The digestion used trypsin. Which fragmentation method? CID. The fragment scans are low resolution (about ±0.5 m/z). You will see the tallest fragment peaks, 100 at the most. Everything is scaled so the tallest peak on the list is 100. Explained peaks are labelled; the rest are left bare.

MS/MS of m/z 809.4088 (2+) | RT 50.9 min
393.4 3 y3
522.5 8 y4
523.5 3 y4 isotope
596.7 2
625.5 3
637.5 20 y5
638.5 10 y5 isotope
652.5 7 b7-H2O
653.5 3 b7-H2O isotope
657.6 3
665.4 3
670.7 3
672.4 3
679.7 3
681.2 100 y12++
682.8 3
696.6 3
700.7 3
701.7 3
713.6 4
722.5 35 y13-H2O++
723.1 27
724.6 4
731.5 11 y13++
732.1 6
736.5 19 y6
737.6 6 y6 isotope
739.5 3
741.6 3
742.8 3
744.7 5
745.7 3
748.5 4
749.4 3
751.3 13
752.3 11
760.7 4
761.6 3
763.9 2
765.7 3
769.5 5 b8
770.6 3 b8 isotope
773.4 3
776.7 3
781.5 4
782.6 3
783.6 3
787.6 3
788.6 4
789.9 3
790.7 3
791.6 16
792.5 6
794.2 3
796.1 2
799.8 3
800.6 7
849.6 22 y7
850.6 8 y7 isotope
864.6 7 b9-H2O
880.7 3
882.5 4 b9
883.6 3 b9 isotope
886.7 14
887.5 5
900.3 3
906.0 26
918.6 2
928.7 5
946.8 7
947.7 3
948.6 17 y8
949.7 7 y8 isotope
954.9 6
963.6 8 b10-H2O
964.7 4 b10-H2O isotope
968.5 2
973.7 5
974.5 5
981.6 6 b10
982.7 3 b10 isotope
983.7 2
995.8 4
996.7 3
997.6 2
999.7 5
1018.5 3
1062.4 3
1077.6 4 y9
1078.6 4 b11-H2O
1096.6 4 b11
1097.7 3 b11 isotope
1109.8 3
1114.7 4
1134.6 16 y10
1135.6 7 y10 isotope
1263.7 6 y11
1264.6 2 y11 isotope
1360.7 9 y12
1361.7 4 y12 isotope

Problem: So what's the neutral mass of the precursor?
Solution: By the relation M = (m/z − 1.00728) × 2, M is 1616.803 Da.

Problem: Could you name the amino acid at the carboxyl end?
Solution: Arginine [R].

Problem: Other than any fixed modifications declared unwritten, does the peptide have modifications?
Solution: None.

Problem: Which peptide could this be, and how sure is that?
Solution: VGTPEGEVLVDEAFR - 0.99

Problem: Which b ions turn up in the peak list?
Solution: b8, b9, b10 and b11.

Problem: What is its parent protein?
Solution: Importin N-terminal domain-containing protein (CHLRE_02g084650v5, A0A2K3E0S6), residues 911 to 925.

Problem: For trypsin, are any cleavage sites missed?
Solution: Count: 0.

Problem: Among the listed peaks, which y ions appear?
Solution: y3, y4, y5, y6, y7, y8, y9, y10, y11, y12 and y13.